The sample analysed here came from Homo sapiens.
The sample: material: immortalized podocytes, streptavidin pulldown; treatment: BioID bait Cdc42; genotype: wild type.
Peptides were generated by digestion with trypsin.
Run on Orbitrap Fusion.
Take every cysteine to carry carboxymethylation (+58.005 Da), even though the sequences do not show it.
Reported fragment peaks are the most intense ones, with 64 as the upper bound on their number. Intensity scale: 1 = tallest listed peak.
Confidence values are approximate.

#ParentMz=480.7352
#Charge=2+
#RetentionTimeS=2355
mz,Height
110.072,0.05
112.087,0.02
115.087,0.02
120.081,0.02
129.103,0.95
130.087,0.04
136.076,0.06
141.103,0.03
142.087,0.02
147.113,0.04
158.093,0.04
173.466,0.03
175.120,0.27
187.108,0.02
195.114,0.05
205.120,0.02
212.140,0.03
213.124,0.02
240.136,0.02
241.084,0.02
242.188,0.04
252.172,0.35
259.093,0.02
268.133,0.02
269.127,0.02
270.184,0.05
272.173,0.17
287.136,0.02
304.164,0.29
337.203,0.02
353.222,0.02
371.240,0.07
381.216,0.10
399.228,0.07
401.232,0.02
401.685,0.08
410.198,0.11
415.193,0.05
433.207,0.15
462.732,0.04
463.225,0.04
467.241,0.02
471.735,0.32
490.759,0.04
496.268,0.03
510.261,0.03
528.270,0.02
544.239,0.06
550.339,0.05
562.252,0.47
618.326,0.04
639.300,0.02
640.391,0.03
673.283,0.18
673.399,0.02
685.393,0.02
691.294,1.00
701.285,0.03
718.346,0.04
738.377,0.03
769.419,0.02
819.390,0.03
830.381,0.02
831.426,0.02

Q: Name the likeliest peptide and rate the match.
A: [+27.9949]-LKEEEER
Probability correct: 0.90
Competing matches: none in contention

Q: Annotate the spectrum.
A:
ion	m/z
Imm-R-NH3	112.087
b1	142.087
y1-NH3	158.093
y1	175.120
int(EE-H2O)	241.084
a2	242.188
b2-H2O	252.172
int(EE)	259.093
b2	270.184
y2-NH3	287.136
y2	304.164
b3-H2O	381.216
b3	399.228
y6-NH3^2	401.685
y6^2	410.198
y3-H2O	415.193
y3	433.207
parent-H2O^2	471.735
b4-H2O	510.261
b4	528.270
y4-H2O	544.239
y4	562.252
b5-H2O	639.300
y5-H2O	673.283
y5	691.294
y6	819.390

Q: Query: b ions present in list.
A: b1, b2, b3 and b4.

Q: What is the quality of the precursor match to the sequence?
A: theoretical_mz=480.7353; error=-0.1 ppm.